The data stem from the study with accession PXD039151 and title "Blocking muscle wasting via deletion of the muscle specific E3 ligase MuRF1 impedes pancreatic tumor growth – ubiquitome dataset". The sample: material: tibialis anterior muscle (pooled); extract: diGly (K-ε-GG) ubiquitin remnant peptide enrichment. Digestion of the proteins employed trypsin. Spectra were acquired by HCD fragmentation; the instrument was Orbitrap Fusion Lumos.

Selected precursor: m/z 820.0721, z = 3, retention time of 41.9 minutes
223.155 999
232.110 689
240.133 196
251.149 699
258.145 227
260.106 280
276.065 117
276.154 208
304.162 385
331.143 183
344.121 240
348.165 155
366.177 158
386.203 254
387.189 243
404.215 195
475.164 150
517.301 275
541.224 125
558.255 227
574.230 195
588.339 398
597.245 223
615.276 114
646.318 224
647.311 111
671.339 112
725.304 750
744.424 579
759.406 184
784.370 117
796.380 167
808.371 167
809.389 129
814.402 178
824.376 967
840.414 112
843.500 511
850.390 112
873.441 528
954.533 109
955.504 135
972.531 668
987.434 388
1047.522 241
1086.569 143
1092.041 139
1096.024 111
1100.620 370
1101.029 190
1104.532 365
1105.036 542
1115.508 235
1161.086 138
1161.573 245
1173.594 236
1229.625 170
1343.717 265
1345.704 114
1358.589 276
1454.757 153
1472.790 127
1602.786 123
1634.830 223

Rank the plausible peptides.
HIDC(+57.02)AQVYQNEKEVGVALQEK
Confidence: 99%

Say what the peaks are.
223.155 is a2, 824.376 is b7, 725.304 is b6, 251.149 is b2, 972.531 is y9, 744.424 is y7, 1105.036 is y19^2+i, 843.500 is y8, 588.339 is y5, 987.434 is b8, 1100.620 is y10, 1104.532 is y19^2, 1358.589 is b11, 517.301 is y4, 1343.717 is y12, 386.203 is y3-18, 387.189 is y3-17, 1115.508 is b9, 558.255 is b9^2, 258.145 is y2-18, 597.245 is b5, 1634.830 is y14, 276.154 is y2, 404.215 is y3, 814.402 is p-17^3, 808.371 is b13^2, 796.380 is a7, 366.177 is b3, 348.165 is b3-18, 1454.757 is y13-17, 475.164 is DC(+57.02)AQ internal, 1092.041 is b19^2, 1161.086 is y20^2, 955.504 is y9-17, 276.065 is DC(+57.02) internal, 615.276 is b10^2, 1096.024 is y19-17^2, 954.533 is y9-18

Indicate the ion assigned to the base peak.
Ion a2 is the peak at m/z 223.155: the first 2 residues (HI), charge 1+, minus CO.

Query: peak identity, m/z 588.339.
Identity of m/z 588.339: y5 - the last 5 residues (ALQEK), charge 1+.

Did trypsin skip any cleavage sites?
Missed after K12; count 1.

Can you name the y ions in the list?
y2, y3, y4, y5, y7, y8, y9, y10, y12, y14, y19 and y20.